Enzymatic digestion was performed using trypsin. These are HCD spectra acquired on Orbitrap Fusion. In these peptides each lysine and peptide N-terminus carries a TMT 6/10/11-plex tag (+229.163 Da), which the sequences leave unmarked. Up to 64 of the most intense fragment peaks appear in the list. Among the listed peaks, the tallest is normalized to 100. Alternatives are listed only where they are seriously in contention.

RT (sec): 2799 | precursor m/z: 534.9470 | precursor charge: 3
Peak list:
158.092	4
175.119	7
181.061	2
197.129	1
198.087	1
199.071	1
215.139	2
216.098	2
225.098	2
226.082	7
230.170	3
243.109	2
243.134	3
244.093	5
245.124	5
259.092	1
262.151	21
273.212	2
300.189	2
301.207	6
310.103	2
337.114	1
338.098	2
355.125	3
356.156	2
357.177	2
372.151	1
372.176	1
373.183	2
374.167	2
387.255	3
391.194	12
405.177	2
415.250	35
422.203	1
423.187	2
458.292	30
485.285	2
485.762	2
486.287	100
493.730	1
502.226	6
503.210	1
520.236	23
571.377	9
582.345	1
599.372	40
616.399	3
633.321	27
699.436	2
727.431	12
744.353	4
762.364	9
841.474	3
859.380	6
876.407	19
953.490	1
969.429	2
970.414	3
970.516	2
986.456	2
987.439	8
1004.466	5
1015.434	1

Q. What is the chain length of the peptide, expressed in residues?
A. Its length is 12 residues.

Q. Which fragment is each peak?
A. y1 175.119, y2 262.151, y3 391.194, y4 520.236, y5 633.321, y6 762.364, y7 876.407, y8 1004.466, b1 301.207, b2 415.250, b3 486.287, b4 599.372, b5 727.431, b6 841.474, b7 970.516, y1-NH3 158.092, y2-NH3 245.124, y3-H2O 373.183, y3-NH3 374.167, y4-H2O 502.226, y4-NH3 503.210, y6-H2O 744.353, y7-NH3 859.380, y8-H2O 986.456, y8-NH3 987.439, y8-H2O++ 493.730, b4-NH3 582.345, b7-NH3 953.490, a1 273.212, a2 387.255, a3 458.292, a4 571.377, a5 699.436, int(EL-CO) 215.139, int(NE-CO) 216.098, int(NE-H2O) 226.082, int(QN) 243.109, int(EL) 243.134, int(NE) 244.093, int(EE) 259.092, int(NEL) 357.177, int(QNE) 372.151, int(ELE) 372.176, intact tag 230.170

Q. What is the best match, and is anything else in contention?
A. ANALQNELEESR, 99%

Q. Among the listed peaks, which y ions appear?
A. y1, y2, y3, y4, y5, y6, y7 and y8.

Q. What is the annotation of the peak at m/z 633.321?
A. The identity of the m/z 633.321 peak is y5: the last 5 residues (LEESR), charge 1+.

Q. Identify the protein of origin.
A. Myosin heavy chain, muscle (Mhc, P05661), residues 1677 to 1688 (not unique: other genes encoding it, 1).

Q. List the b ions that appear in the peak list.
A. b1, b2, b3, b4, b5, b6 and b7.